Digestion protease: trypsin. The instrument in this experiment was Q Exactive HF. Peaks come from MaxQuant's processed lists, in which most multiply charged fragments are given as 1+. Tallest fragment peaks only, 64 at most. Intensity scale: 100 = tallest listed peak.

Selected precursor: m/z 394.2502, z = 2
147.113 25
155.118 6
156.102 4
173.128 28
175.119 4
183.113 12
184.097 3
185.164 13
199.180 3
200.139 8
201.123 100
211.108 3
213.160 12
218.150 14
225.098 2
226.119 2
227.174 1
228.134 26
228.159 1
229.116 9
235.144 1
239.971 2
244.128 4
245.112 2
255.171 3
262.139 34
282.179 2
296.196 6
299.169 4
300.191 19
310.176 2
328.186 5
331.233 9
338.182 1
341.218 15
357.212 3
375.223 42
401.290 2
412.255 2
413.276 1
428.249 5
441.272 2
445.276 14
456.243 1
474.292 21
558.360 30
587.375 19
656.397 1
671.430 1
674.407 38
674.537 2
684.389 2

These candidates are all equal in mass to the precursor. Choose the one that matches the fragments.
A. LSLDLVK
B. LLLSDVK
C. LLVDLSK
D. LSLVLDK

Candidate D.

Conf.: 99%
Peaks accounted for:
147.113 → y1
173.128 → a2
183.113 → b2-H2O
185.164 → LV-CO internal
201.123 → b2
213.160 → LV internal
229.116 → LD internal
244.128 → y2-H2O
245.112 → y2-NH3
262.139 → y2
282.179 → SLV-H2O internal
296.196 → b3-H2O
300.191 → SLV internal
328.186 → VLD internal
357.212 → y3-H2O
375.223 → y3
413.276 → b4
441.272 → LVLD internal
474.292 → y4
587.375 → y5
656.397 → y6-H2O
674.407 → y6